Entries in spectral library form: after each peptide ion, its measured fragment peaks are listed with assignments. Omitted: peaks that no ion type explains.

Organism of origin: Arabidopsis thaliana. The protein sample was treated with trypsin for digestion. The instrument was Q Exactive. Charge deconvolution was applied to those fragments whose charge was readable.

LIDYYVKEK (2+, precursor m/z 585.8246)
[84.04,8] <E-H2O immonium>
[84.08,17] <K-NH3 immonium>
[86.10,100] <L/I immonium>
[102.06,5] <E immonium>
[129.10,37] <y1-H2O>
[130.09,6] <y1-NH3>
[136.08,16] <Y immonium>
[147.11,9] <y1>
[199.18,72] <a2>
[227.18,5] <b2>
[228.17,6] <VK internal>
[251.10,4] <DY-CO internal>
[276.16,3] <y2>
[279.10,3] <DY internal>
[342.20,7] <b3>
[404.25,9] <y3>
[442.16,11] <DYY internal>
[503.32,5] <y4>
[666.38,13] <y5>
[829.45,7] <y6>
[944.47,48] <y7>
[1057.54,3] <y8>
Confidence: firm, 99%

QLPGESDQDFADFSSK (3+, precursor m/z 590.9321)
[129.10,100] <y1-H2O>
[130.09,43] <y1-NH3>
[147.11,41] <y1>
[214.16,77] <a2>
[224.14,30] <b2-H2O>
[234.14,16] <y2>
[242.15,45] <b2>
[284.13,52] <PGE internal>
[321.18,34] <y3>
[334.14,33] <DFA internal>
[371.16,22] <PGES internal>
[468.25,66] <y4>
[486.18,50] <PGESD internal>
[583.27,81] <y5>
[594.28,20] <b6-H2O>
[654.31,92] <y6>
[801.38,69] <y7>
[916.42,53] <y8>
Confidence: firm, 99%

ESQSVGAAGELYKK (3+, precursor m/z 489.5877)
[102.06,18] <a1>
[129.10,56] <y1-H2O>
[130.09,8] <y1-NH3>
[136.08,16] <Y immonium>
[147.11,21] <y1>
[199.07,18] <b2-H2O>
[228.13,5] <VGA internal>
[244.13,6] <SVG internal>
[275.21,13] <y2>
[327.13,14] <b3-H2O>
[369.21,7] <y6^2>
[404.73,16] <y7^2>
[414.16,5] <b4-H2O>
[438.27,10] <y3>
[440.25,7] <y8^2>
[551.36,11] <y4>
[561.81,12] <y11^2>
[617.32,12] <y12-NH3^2>
[737.42,37] <y6>
[808.45,40] <y7>
[936.51,100] <y9>
Confidence: firm, 99%